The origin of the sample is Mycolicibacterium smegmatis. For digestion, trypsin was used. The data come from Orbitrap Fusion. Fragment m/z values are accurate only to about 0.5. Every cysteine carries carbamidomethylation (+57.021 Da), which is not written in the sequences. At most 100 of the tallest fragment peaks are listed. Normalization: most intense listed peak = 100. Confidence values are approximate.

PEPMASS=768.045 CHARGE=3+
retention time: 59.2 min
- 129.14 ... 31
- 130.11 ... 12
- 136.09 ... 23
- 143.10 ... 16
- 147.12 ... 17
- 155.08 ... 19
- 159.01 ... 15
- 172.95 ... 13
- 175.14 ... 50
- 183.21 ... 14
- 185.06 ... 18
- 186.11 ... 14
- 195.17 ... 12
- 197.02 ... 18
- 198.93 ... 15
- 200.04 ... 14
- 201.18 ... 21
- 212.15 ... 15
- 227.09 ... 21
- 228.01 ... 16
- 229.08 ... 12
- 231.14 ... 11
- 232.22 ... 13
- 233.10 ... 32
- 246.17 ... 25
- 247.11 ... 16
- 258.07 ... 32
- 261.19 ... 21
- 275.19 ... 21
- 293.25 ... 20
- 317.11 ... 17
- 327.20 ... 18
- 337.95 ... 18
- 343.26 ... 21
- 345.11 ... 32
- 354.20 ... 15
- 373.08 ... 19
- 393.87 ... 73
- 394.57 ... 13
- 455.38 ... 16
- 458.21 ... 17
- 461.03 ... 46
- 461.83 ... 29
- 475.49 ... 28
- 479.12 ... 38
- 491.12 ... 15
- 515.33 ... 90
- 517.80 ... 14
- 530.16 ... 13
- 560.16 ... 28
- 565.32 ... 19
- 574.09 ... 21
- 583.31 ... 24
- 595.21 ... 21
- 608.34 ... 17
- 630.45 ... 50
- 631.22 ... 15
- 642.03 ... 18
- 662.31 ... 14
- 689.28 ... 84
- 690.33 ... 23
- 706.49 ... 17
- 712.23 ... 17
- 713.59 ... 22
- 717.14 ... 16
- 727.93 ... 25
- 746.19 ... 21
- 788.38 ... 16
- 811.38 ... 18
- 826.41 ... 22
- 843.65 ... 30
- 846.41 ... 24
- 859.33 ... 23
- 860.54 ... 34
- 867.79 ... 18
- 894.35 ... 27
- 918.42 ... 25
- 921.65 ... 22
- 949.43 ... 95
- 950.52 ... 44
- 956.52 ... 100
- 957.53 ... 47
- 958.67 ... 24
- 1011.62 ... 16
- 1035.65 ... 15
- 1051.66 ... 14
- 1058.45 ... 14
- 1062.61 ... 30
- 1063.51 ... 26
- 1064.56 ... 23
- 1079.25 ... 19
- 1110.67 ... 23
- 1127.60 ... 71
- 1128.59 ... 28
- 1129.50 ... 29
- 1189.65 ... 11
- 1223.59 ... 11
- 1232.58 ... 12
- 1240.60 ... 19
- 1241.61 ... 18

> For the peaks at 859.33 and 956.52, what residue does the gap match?
The gap is 97.19, which matches proline (P), residue mass 97.05.

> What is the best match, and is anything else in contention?
HHGEVEPYILGNPNDDGLGIR - 0.99

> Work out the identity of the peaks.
{"136.09": "Imm-Y", "175.14": "y1+", "231.14": "b4++", "275.19": "b2+", "327.20": "y3-H2O+", "345.11": "y3+ or b6++", "393.87": "b7++", "458.21": "y4+", "515.33": "y5+", "630.45": "y6+", "689.28": "b6+", "690.33": "b6+ iso1", "859.33": "y8+", "894.35": "b16++", "921.65": "y17++", "949.43": "b8+", "950.52": "b8+ iso1", "956.52": "y9+", "957.53": "y9+ iso1", "1127.60": "y11+", "1128.59": "y11+ iso1", "1232.58": "b11+", "1240.60": "y12+", "1241.61": "y12+ iso1"}

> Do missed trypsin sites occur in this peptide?
Missed cleavages: none.